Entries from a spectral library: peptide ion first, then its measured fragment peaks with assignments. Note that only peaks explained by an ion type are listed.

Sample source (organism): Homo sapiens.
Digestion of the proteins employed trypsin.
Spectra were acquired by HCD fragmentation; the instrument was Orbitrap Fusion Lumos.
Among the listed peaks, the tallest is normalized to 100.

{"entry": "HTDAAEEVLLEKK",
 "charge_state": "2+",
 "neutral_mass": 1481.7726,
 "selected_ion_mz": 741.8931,
 "mz": [129.102, 130.086, 147.113, 239.114, 275.208, 354.141, 668.843, 732.891, 754.303, 835.363, 853.372, 948.446, 966.455, 1244.678],
 "intensity": [100, 30, 61, 49, 18, 17, 76, 76, 30, 17, 43, 19, 32, 16],
 "ann": ["y1-H2O", "y1-NH3", "y1", "b2", "y2", "b3", "b12^2", "parent-H2O^2", "b7", "b8-H2O", "b8", "b9-H2O", "b9", "y11"]}
Match probability: 0.99

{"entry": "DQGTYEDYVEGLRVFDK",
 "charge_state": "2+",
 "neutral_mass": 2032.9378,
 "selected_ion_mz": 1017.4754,
 "mz": [216.098, 227.066, 244.092, 262.140, 293.113, 301.114, 384.151, 402.162, 408.140, 409.208, 508.276, 547.214, 664.377, 809.294, 816.896, 834.483, 867.418, 895.933, 945.510, 950.956, 951.451, 959.964, 963.524, 1008.471, 1062.593, 1225.656, 1322.664, 1340.683, 1451.712, 1469.725, 1632.788, 1733.834, 1772.824, 1790.856, 1887.843],
 "intensity": [11, 16, 62, 18, 12, 35, 41, 28, 15, 16, 12, 16, 34, 15, 21, 69, 13, 43, 11, 12, 24, 14, 94, 28, 59, 100, 14, 97, 24, 86, 78, 11, 13, 56, 13],
 "ann": ["a2", "b2-NH3", "b2", "y2", "internal-YE", "b3", "b4-H2O", "b4", "internal-YED", "y3", "y4", "b5-H2O", "y5", "b7", "y13^2", "y7", "y14^2", "y15^2", "y8-H2O", "y16-H2O^2", "y16-NH3^2", "y16^2", "y8", "parent-H2O^2", "y9", "y10", "y11-H2O", "y11", "y12-H2O", "y12", "y13", "y14", "b15", "y15", "b16"]}
Match probability: 0.99

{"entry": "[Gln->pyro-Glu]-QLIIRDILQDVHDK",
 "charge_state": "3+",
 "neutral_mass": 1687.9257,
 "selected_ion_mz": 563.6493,
 "mz": [147.113, 197.128, 199.180, 225.123, 227.175, 253.093, 262.140, 310.213, 338.207, 352.162, 362.175, 362.667, 385.219, 399.198, 451.292, 480.256, 498.267, 498.305, 595.283, 607.394, 613.294, 619.827, 667.858, 676.369, 722.419, 723.342, 724.328, 732.912, 741.352, 807.507, 835.503, 854.436, 948.586, 1191.667],
 "intensity": [23, 18, 13, 9, 9, 9, 14, 15, 18, 9, 10, 13, 8, 25, 6, 6, 26, 9, 16, 6, 54, 26, 9, 25, 82, 15, 40, 13, 64, 15, 100, 27, 40, 8],
 "ann": ["y1", "a2", "internal-LI-CO", "b2", "internal-LI", "internal-HD", "y2", "a3", "b3", "internal-DVH", "y6-H2O^2", "y6-NH3^2", "internal-IRD", "y3", "b4", "y4-H2O", "y4", "internal-IIRD", "y5-H2O", "b5", "y5", "y10^2", "y11-NH3^2", "y11^2", "b6", "y6-H2O", "y6-NH3", "y12^2", "y6", "a7", "b7", "y7", "b8", "b10"]}
Match probability: 0.99

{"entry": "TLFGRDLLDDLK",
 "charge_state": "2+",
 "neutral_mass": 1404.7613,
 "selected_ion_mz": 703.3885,
 "mz": [129.102, 130.086, 147.113, 187.144, 215.139, 242.186, 260.197, 375.224, 490.251, 596.322, 690.358, 694.382, 803.441, 916.526, 1031.551, 1146.578, 1174.617, 1191.635, 1259.661],
 "intensity": [28, 18, 41, 31, 15, 6, 54, 14, 5, 6, 8, 7, 5, 7, 24, 100, 4, 9, 20],
 "ann": ["y1-H2O", "y1-NH3", "y1", "a2", "b2", "y2-H2O", "y2", "y3", "y4", "y10^2", "b6", "parent-H2O^2", "b7", "b8", "b9", "b10", "y10-NH3", "y10", "b11"]}
Match probability: 0.99